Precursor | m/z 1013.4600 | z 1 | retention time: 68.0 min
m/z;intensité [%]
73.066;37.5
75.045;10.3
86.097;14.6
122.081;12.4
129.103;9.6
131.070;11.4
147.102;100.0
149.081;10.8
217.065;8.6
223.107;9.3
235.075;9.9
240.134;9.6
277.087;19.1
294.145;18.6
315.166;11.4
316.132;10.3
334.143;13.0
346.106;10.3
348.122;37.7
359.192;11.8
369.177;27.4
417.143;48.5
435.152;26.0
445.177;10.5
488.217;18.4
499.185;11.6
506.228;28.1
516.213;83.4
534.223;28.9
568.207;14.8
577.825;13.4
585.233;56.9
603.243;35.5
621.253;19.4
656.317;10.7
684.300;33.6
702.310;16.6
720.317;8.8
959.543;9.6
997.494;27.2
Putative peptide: AEM(ox)SVSVQF (prob. 99%)
Modifications: oxidation on M3
Precursor mass error: -0.8 ppm
Matched intensity: 43%
Cleavages seen: 5 of 8
Species: Homo sapiens
Precursor neutral mass: 1012.453 Da
Order taken from the database: A1-M3, Q8-F9
Annotated peaks: y2 +QF (294.15), b3 +AEM(ox) (348.12), b4 +S (435.15), b5 +V (534.22), b6 +S (621.25), b7 +V (720.32), b4-H2O (417.14), b5-H2O (516.21), b6-H2O (603.24), b7-H2O (702.31), a5 (506.23), SVQ internal (315.17), M(ox)SV-H2O internal (316.13), M(ox)SV internal (334.14)

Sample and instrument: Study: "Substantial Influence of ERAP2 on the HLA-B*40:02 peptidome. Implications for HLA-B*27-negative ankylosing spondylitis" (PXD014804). Sample species: Homo sapiens. Experimental condition: strain: HMy2.C1R transfected with HLA-B*40:02; material: B lymphoblastoid cells; extract: HLA class I-bound peptides (W6/32 immunoaffinity, acid elution). Protease digestion: not performed. Run on Q Exactive, fragmented with HCD.